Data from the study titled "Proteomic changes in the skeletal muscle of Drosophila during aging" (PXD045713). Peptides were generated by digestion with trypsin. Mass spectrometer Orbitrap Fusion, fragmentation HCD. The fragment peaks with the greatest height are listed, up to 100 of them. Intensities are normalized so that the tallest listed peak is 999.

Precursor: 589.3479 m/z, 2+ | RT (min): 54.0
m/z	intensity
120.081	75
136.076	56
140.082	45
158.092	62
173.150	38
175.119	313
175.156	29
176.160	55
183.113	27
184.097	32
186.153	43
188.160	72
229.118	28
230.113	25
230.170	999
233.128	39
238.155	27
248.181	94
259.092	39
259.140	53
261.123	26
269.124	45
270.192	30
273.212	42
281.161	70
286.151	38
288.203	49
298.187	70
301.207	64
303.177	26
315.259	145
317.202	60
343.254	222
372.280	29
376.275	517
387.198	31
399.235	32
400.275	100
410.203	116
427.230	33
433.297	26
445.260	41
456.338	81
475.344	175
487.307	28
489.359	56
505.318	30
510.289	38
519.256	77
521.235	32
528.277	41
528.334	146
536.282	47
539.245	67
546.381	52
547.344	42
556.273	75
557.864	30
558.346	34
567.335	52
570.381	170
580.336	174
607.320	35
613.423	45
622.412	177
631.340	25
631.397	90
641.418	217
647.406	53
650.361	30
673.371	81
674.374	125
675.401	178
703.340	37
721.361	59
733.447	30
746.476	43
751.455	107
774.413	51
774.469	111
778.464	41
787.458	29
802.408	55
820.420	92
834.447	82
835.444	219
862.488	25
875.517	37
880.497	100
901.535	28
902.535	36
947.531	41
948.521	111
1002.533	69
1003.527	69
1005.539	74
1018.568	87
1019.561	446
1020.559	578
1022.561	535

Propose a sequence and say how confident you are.
[TMT6plex]-LGQFVTQR
Reliability: 99%

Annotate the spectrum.
cleaved tag (230.170) | y1 (175.119) | b1 (343.254) | y7 (835.444) | b4 (675.401) | precursor-H2O^2 (580.336) | b3 (528.334) | a1 (315.259) | b5 (774.469) | b2 (400.275) | immonium F (120.081) | y1-NH3 (158.092) | a4 (647.406) | a5 (746.476) | y2-NH3 (286.151) | b6 (875.517) | y3-NH3 (387.198) | y5 (650.361) | a2 (372.280) | y2 (303.177)

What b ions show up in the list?
b1, b2, b3, b4, b5 and b6.

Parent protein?
non-specific serine/threonine protein kinase (Tlk, B7Z126), residues 869 to 876; number of other genes with the same peptide: 3.

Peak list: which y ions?
y1, y2, y5 and y7.

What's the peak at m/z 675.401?
The peak at m/z 675.401 comes from b4, that is, the first 4 residues (LGQF), charge 1+.